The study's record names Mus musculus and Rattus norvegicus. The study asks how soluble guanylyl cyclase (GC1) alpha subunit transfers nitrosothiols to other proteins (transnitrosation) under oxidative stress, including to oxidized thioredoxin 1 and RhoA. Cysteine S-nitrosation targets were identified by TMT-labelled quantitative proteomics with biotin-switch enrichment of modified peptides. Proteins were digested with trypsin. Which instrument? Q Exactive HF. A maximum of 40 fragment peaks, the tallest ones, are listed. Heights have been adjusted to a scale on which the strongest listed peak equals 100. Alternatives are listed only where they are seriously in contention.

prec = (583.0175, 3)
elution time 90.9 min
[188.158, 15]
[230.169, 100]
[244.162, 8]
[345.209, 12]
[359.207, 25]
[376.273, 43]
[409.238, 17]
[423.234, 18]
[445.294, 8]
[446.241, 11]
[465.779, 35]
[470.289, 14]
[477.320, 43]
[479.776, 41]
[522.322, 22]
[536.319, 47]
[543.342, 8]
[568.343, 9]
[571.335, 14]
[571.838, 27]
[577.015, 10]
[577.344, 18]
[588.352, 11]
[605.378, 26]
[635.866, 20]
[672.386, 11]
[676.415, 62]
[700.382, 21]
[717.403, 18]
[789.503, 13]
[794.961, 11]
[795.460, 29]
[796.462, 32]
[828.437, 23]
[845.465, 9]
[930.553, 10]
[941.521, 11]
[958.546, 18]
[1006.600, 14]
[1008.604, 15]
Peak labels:
  376.27 y1
  477.32 y2
  605.38 y3
  676.42 y4
  789.50 y5
  244.16 b2++
  717.40 b4
  359.21 b4++
  845.47 b5
  423.23 b5++
  958.55 b6
  479.78 b6++
  536.32 b7++
  571.84 b8++
  635.87 b9++
  588.35 y3-NH3
  470.29 b2-NH3
  571.34 b3-NH3
  700.38 b4-NH3
  828.44 b5-NH3
  941.52 b6-NH3
  930.55 a6
  577.02 precursor-H2O+++
  577.34 precursor-NH3+++
  230.17 whole tag
Candidate: [TMT6plex]-TRTEQLIAQTK[TMT6plex] (0.99)
Chemical formula: C70[13C]8H137N19[15N]2O23
Calculated mass: 1746.0405 Da
Error: -5.6 ppm
Matched intensity: 72%
Cleavages seen: 8 of 10
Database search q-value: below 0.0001
From protein: Neurolysin, mitochondrial (Nln, P42676)
Position in protein: 59-69
Species: Rattus norvegicus